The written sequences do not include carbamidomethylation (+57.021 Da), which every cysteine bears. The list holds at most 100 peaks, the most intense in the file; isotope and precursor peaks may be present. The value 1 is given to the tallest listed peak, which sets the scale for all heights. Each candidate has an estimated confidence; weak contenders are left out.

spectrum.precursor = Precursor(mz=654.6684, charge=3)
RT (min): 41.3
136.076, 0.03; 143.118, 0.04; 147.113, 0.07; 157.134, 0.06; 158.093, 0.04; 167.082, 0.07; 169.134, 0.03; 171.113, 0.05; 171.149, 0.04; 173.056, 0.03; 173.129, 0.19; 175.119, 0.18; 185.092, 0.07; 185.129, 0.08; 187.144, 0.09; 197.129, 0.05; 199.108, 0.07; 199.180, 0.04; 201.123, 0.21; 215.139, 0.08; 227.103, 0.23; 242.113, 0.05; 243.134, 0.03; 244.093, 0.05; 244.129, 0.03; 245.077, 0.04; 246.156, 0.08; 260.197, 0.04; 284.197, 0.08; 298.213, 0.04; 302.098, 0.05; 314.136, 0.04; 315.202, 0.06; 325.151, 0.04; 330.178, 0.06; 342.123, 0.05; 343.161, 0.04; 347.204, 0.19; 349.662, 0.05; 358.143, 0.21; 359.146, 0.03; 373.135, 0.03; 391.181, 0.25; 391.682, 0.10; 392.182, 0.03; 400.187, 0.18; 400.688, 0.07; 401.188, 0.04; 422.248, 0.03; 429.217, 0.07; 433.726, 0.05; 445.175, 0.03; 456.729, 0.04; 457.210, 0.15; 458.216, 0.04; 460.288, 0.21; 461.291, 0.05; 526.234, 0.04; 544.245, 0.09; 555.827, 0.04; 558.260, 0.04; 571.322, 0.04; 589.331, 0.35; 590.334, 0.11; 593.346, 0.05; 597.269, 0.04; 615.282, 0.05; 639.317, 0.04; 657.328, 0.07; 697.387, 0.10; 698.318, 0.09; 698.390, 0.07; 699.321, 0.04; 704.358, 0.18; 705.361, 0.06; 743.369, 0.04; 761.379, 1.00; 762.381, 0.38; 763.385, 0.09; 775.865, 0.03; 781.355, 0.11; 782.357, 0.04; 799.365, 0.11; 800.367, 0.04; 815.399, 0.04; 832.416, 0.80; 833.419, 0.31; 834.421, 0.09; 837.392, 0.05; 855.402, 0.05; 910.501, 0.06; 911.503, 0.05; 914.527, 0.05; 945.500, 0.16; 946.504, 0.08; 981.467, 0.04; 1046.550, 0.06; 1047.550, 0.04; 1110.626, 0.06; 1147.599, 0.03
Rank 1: LSPEMVSATTLAGDEITAR, 99%
Monoisotopic mass: 1960.9776 Da | Intensity explained: 71% | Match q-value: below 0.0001 | Protein match: Phosphoglucomutase (pgm, B6EHM4) | Residues: 463-481 | Organism: Aliivibrio salmonicida | Neutral mass: 1960.983 Da | Stretches of unproven order: L1-S2, P3-M5, S7-A8
Ion assignments: 175.119 y1 | 246.156 y2 | 347.204 y3 | 460.288 y4 | 589.331 y5 | 704.358 y6 | 761.379 y7 | 832.416 y8 | 945.500 y9 | 1046.550 y10 | 1147.599 y11 | 201.123 b2 | 558.260 b5 | 657.328 b6 | 815.399 b8 | 158.093 y1-NH3 | 330.178 y3-NH3 | 571.322 y5-H2O | 743.369 y7-H2O | 639.317 b6-H2O | 173.129 a2 | 157.134 internal LA-CO | 167.082 internal SP-H2O | 173.056 internal GD | 185.092 internal SP | 185.129 internal LA | 187.144 internal TL-CO | 197.129 internal TL-H2O | 199.108 internal PE-CO | 215.139 internal TL | 227.103 internal PE | 243.134 internal EI | 244.093 internal AGD | 245.077 internal DE | 302.098 internal GDE | 314.136 internal SPE | 358.143 internal PEM | 373.135 internal AGDE | 445.175 internal SPEM | 457.210 internal PEMV | 544.245 internal PEMVS | 615.282 internal PEMVSA | 359.146 internal PEM isotope | 458.216 internal PEMV isotope | 461.291 y4 isotope | 590.334 y5 isotope | 705.361 y6 isotope | 762.381 y7 isotope | 763.385 y7 2nd isotope | 833.419 y8 isotope | 834.421 y8 2nd isotope | 946.504 y9 isotope | 1047.550 y10 isotope

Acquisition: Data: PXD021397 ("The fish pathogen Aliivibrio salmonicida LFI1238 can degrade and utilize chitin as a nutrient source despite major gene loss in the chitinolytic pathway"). The sample was taken from Aliivibrio salmonicida LFI1238. Conditions of this sample: strain: LFI1238; medium: minimal medium with 1% beta-chitin as sole carbon source; time: mid-exponential phase. The protease here was trypsin. Measured on Q Exactive (HCD).